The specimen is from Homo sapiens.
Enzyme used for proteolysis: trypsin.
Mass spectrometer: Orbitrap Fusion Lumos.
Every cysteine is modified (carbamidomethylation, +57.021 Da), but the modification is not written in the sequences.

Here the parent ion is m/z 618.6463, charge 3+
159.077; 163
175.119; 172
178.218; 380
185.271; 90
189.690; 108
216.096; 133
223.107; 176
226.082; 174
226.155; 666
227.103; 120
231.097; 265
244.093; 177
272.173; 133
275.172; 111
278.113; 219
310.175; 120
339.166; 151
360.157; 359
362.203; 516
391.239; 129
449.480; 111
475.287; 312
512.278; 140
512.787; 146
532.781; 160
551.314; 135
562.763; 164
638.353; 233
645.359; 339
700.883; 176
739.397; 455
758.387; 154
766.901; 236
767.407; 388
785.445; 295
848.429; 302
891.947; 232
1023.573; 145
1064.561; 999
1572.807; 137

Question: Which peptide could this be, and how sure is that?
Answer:
* ASYNEPKPEVTYISQK: firm, 99%

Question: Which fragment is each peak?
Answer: 275.172 y2 | 362.203 y3 | 475.287 y4 | 638.353 y5 | 739.397 y6 | 1064.561 y9 | 532.781 y9²⁺ | 645.359 y11²⁺ | 766.901 y13²⁺ | 848.429 y14²⁺ | 891.947 y15²⁺ | 159.077 b2 | 758.387 y13-NH3²⁺ | 216.096 internal-SQ | 226.082 internal-NE-H2O | 226.155 internal-PK | 227.103 internal-EP | 244.093 internal-NE | 278.113 internal-YN | 767.407 y13²⁺ M+1

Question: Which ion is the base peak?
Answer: Assignment for m/z 1064.561: y9, i.e. the last 9 residues (PEVTYISQK), charge 1+.

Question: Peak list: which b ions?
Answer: b2.